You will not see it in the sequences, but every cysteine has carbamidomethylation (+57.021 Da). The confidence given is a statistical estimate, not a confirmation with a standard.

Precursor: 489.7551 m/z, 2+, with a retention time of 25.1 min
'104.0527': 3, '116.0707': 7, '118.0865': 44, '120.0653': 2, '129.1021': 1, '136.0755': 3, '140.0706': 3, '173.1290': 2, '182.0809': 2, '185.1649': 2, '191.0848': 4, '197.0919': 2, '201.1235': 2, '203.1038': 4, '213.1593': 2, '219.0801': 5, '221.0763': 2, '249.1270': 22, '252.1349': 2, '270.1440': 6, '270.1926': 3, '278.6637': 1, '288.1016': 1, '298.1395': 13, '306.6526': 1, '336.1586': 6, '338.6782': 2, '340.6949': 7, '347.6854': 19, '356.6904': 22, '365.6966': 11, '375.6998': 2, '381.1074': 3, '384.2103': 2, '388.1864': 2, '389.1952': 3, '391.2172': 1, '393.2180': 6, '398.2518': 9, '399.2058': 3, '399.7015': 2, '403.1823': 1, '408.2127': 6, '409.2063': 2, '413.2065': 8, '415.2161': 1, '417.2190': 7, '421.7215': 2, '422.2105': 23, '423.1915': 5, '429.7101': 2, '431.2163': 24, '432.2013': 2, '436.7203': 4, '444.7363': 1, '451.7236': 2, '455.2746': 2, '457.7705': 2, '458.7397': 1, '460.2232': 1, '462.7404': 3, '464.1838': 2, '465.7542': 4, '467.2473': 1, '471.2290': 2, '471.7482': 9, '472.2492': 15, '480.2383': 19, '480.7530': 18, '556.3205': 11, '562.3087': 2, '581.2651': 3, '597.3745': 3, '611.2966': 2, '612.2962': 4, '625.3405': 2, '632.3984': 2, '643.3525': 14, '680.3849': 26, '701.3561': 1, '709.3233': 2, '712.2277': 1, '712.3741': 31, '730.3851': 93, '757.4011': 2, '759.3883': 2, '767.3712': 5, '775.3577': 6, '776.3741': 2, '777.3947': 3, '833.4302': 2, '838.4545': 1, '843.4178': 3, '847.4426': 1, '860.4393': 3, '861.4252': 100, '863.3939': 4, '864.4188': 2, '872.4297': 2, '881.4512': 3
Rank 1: RLQGTSSMV
Chance of being right: 99%
Matched intensity: 62%
Residues whose order the peaks leave open: R1-L2
Peaks accounted for: 861.4252 b8 | 730.3851 b7 | 118.0865 y1 | 712.3741 b7-H2O | 431.2163 b8++ | 422.2105 b8-H2O++ | 356.6904 b7-H2O++ | 249.1270 y2 | 480.7530 parent-H2O++ | 643.3525 b6 | 365.6966 b7++ | 556.3205 b5 | 398.2518 b3 | 336.1586 y3 | 423.1915 y4 | 219.0801 int SM | 191.0848 int SM-CO | 581.2651 y6 | 843.4178 b8-H2O | 270.1926 b2 | 104.0527 immonium M | 833.4302 a8 | 709.3233 y7 | 625.3405 b6-H2O | 455.2746 b4 | 278.6637 b5++

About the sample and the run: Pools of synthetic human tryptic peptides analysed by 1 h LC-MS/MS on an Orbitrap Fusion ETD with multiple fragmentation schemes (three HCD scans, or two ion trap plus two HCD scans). Recorded for this sample: run type: standard. Spectra were acquired by HCD fragmentation. Origin: chemical peptide synthesis.